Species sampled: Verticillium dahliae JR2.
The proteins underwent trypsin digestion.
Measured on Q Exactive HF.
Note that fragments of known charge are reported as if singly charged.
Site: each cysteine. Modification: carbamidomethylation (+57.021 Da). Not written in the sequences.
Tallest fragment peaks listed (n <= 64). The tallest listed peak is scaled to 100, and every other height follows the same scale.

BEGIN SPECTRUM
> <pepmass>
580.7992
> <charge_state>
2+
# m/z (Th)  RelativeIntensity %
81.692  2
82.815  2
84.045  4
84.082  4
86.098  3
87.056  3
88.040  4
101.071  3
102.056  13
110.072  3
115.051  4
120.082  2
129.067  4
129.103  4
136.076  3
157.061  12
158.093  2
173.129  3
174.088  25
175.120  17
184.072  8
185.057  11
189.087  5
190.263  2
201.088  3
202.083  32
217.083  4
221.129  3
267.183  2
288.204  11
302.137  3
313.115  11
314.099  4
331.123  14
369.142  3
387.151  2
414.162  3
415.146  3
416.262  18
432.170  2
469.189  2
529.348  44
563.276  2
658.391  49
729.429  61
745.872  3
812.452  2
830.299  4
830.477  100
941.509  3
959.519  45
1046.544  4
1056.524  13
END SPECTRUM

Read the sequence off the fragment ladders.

The precursor is at m/z 580.7992, its charge is 2+, and its neutral mass is 1159.584 Da.

y ladder as read from the C-terminus, with water plus a proton (19.018) as the base:
y1 175.120: +156.102 = R
y2 288.204: +113.084 = L/I
y3 416.262: +128.058 = Q
y4 529.348: +113.086 = L/I
y5 658.391: +129.043 = E
y6 729.429: +71.038 = A
y7 830.477: +101.048 = T
y8 959.519: +129.042 = E
y9 1046.544: +87.025 = S
Subtract the last y ion from the whole peptide (MH+): 114.05 = N

b series from the N-terminal end, starting value H+ (1.007):
b2 202.083: +201.076 = a gap that could be N + S
b3 331.123: +129.040 = E
b4 432.170: +101.047 = T

NSETAEIQIR is the matched peptide, and its calculated mass is 1159.583 Da. The ladders do not distinguish L from I.

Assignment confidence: 99%
Matched peaks:
m/z 175.120: y1
m/z 288.204: y2
m/z 416.262: y3
m/z 529.348: y4
m/z 658.391: y5
m/z 729.429: y6
m/z 830.477: y7
m/z 959.519: y8
m/z 1046.544: y9
m/z 202.083: b2
m/z 331.123: b3
m/z 432.170: b4
m/z 158.093: y1-NH3
m/z 941.509: y8-H2O
m/z 184.072: b2-H2O
m/z 185.057: b2-NH3
m/z 313.115: b3-H2O
m/z 314.099: b3-NH3
m/z 414.162: b4-H2O
m/z 415.146: b4-NH3
m/z 87.056: a1
m/z 174.088: a2
m/z 189.087: internal SE-CO
m/z 201.088: internal AE
m/z 217.083: internal SE
m/z 302.137: internal ETA
m/z 84.045: imm. E-H2O
m/z 86.098: imm. L/I
m/z 101.071: imm. Q
m/z 102.056: imm. E